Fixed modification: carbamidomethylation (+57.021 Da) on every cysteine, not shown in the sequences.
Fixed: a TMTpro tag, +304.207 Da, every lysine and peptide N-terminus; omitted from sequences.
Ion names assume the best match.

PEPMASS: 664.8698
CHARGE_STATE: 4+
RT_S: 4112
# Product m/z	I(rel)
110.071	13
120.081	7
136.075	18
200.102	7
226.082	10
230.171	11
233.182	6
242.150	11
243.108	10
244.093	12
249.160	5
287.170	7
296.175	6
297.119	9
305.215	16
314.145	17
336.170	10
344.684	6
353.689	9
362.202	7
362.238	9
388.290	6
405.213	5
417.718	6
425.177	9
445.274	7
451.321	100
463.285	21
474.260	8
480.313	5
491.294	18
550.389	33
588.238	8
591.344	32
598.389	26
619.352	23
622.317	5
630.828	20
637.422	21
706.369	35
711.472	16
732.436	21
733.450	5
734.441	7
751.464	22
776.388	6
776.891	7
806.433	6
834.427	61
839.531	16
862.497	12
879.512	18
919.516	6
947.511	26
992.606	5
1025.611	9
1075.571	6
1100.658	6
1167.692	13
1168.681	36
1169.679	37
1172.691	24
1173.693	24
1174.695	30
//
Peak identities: 451.321 is y(1); 550.389 is y(2); 637.422 is y(3); 751.464 is y(4); 992.606 is y(6); 362.238 is b(1); 463.285 is b(2); 591.344 is b(3); 706.369 is b(4); 834.427 is b(5); 947.511 is b(6); 1075.571 is b(7); 733.450 is y(4)-H2O; 862.497 is y(5)-NH3; 445.274 is b(2)-H2O; 806.433 is a(5); 919.516 is a(6); 200.102 is int. AQ; 242.150 is int. QI; 243.108 is int. QN; 244.093 is int. QD; 314.145 is int. QNA; 405.213 is int. QYL; 136.075 is imm. Y; 305.215 is intact tag
Rank 1: GTQDQIQNAQYLLQNSVK, probability 99%
PTMs: only the fixed ones; Chemical formula: C103[13C]14H192N28[15N]4O37; Bonds covered: 12 of 17; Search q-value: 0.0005; Protein match: Heterogeneous nuclear ribonucleoprotein K (HNRNPK, P61978); Taxon: Homo sapiens; Peptide ends: one end was not made by the enzyme; Order not fixed by the main ion series: N8-L12, L13-Q14

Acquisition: The sample originates from Homo sapiens. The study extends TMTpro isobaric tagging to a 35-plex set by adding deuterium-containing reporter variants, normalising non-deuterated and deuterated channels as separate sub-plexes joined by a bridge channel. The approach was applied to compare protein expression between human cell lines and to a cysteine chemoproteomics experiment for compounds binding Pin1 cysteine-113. Experimental condition: material: cells. Enzyme: trypsin. Precursor fragmentation: HCD.